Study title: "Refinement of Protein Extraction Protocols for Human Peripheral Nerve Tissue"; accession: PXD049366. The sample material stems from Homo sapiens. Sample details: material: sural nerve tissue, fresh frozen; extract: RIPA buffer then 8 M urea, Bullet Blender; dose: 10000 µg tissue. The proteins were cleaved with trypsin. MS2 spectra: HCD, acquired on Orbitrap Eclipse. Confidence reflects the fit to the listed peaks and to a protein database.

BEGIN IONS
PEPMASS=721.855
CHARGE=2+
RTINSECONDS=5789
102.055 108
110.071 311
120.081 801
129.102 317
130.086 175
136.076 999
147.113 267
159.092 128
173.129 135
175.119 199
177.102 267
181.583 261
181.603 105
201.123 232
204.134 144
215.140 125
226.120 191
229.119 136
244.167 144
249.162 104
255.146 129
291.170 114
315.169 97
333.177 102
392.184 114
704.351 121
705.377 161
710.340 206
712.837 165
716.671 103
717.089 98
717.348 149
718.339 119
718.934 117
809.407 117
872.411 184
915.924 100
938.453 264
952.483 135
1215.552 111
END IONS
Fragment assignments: 102.055: imm E | 129.102: y1-H2O | 130.086: y1-NH3 | 136.076: imm Y | 147.113: y1 | 201.123: a2 | 204.134: y2 | 229.119: b2 | 315.169: y3-H2O | 333.177: y3 | 392.184: b3 | 710.340: y6 | 809.407: y7 | 938.453: y8
Match: LDYIEVVDYEGK
Probability correct: 99%
Theoretical neutral mass: 1441.6977 Da
Matched intensity: 42%
Bond coverage: 8 of 11
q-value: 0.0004
Organism: Homo sapiens
Precursor neutral mass: 1441.695 Da
Residues the ladder does not order: L1-D2, V7-Y9